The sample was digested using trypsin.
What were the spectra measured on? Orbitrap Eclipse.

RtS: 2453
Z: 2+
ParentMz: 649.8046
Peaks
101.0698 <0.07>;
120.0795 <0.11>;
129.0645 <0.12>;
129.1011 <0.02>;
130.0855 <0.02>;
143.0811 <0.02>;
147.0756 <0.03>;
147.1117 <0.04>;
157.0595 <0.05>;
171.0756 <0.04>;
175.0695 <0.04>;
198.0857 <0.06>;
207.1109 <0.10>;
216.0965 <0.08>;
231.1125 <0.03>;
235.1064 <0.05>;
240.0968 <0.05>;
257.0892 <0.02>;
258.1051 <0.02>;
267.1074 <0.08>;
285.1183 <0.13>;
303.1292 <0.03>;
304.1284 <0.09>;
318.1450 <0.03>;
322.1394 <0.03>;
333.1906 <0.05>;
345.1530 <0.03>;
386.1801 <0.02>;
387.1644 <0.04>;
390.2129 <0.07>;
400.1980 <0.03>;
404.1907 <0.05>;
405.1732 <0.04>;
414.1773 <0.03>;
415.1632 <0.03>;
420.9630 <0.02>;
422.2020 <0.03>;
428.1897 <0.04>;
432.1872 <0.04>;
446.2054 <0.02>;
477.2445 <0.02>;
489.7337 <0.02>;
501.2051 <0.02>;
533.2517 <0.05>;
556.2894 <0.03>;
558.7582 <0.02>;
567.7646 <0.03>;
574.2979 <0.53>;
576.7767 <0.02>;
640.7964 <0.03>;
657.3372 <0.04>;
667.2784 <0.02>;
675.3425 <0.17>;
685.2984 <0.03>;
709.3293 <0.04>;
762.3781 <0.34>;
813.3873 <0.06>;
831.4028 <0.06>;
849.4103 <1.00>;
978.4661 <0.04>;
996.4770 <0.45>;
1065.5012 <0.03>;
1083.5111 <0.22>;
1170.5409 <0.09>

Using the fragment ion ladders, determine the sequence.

The precursor ion at m/z 649.8046 carries charge 2+, so its neutral mass is 1297.595 Da.

y series read C-terminus first; origin at water plus a proton (19.018):
y1 147.1117: +128.0939 = K
y2 333.1906: +186.0789 = W
y3 390.2129: +57.0223 = G
y4 477.2445: +87.0316 = S
y5 574.2979: +97.0534 = P
y6 675.3425: +101.0446 = T
y7 762.3781: +87.0356 = S
y8 849.4103: +87.0322 = S
y9 996.4770: +147.0667 = F
y10 1083.5111: +87.0341 = S
y11 1170.5409: +87.0298 = S
Final y -> MH+: 128.06 = a gap that may be Q, or A + G (this step gives no order)

The b-ion series, read from the N-terminus, with a start of 1.007 (one proton):
b(n) 129.0645: +128.0572 = a gap that may be Q, or A + G (this step gives no order)
b(n) 216.0965: +87.0320 = S
b(n) 303.1292: +87.0327 = S

These singly charged ions give only part of the sequence: {128.0572}SSFSSTPSGWK.

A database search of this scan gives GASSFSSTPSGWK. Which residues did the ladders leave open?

128.0572: GA, 128.059 by calculation
Peptide mass: 1297.594 Da (calculated).

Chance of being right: 0.99
Matched peaks: 101.07 = a2; 120.08 = Imm-F; 129.06 = b2; 129.10 = y1-18; 130.09 = y1-17; 147.08 = int(SS-28); 147.11 = y1; 157.06 = int(SS-18); 175.07 = int(SS); 198.09 = b3-18; 207.11 = int(SF-28); 216.10 = b3; 235.11 = int(SF); 285.12 = b4-18; 303.13 = b4; 304.13 = int(SSF-18); 322.14 = int(SSF); 333.19 = y2; 390.21 = y3; 428.19 = int(PSGW); 432.19 = b5-18; 477.24 = y4; 489.73 = y9-18^2+; 533.25 = y10-18^2+; 556.29 = y5-18; 574.30 = y5; 576.78 = y11-18^2+; 640.80 = prec-18^2+; 657.34 = y6-18; 675.34 = y6; 762.38 = y7; 831.40 = y8-18; 849.41 = y8; 978.47 = y9-18; 996.48 = y9; 1065.50 = y10-18; 1083.51 = y10; 1170.54 = y11